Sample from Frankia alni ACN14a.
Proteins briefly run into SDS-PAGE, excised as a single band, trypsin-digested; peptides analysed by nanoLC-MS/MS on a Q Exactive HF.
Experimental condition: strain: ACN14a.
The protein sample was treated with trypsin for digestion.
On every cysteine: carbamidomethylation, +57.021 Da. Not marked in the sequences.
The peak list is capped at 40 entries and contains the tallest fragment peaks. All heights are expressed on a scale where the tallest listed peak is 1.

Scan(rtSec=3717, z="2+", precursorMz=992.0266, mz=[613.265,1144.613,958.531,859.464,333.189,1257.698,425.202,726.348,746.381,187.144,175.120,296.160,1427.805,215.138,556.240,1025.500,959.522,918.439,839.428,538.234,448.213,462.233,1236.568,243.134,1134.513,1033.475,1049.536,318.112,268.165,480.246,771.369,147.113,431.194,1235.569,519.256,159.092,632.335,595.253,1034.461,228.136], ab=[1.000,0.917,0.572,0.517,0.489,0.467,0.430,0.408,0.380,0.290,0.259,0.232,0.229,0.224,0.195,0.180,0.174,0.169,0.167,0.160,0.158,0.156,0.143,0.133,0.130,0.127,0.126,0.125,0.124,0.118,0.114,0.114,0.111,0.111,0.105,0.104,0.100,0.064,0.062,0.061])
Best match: (pyro)-QAIEMGLLWVLNLADGTR
Estimated probability: 99%
Share of listed intensity explained: 81% | Cleavages seen: 14 of 17 | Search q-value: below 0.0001 | Species: Frankia alni | Measured neutral mass: 1982.039 Da | Order not fixed by the main ion series: Q1-I3, G16-T17
What each peak is: y1 (175.120), y3 (333.189), y4 (448.213), y5 (519.256), y6 (632.335), y7 (746.381), y8 (859.464), y9 (958.531), y10 (1144.613), y11 (1257.698), y13 (1427.805), b3 (296.160), b4 (425.202), b5 (556.240), b6 (613.265), b7 (726.348), b8 (839.428), b9 (1025.500), y4-17 (431.194), b5-18 (538.234), b6-18 (595.253), a3 (268.165), internal IE-28 (215.138), internal LN (228.136), internal IE (243.134), internal EMG (318.112), imm(W) (159.092)